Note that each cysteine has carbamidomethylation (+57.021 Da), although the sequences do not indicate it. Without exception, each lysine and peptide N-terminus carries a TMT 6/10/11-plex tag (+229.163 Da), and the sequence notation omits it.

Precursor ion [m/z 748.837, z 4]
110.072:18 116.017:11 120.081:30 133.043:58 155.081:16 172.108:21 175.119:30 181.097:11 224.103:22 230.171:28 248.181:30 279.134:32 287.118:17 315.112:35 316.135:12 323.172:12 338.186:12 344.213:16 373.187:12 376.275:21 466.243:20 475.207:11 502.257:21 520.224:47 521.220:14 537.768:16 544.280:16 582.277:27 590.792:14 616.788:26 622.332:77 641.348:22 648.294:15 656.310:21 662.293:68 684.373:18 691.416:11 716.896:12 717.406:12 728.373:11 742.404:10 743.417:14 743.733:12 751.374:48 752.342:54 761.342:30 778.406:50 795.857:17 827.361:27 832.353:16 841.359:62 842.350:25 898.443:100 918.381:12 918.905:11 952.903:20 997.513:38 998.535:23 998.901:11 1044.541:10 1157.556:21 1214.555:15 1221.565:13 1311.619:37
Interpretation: NPAEHPGACCPTCPGCVFEGVQYR [99%]
Calculated mass: 2991.3087 Da | Explained intensity: 59% | Bond coverage: 16 of 23 | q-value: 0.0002 | From protein: BMP-binding endothelial regulator protein (Bmper, A6JYA2) | Location: 151-174 | Protein's organism: Rattus norvegicus | Order taken from the database: P2-E4, P6-A8, P11-T12, G15-C16, G20-V21
Ions assigned:
  175.119 y1
  338.186 y2
  466.243 y3
  622.332 y5
  751.374 y6
  898.443 y7
  997.513 y8
  1214.555 y10
  1311.619 y11
  656.310 y11++
  344.213 b1
  641.348 b4
  778.406 b5
  502.257 b8++
  582.277 b9++
  662.293 b10++
  761.342 b12++
  841.359 b13++
  752.342 b12-H2O++
  832.353 b13-H2O++
  155.081 internal-PG
  315.112 internal-CPG
  110.072 imm(H)
  120.081 imm(F)
  133.043 imm(C(cam))
  230.171 whole tag

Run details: Organism(s): Rattus norvegicus. Recorded for this sample: material: adenohypophysis; multiplexed conditions: negative control and GnRH (gonadorelin) treated. enzyme=trypsin. The fragmentation method was HCD, and the measurements were made on Q Exactive HF.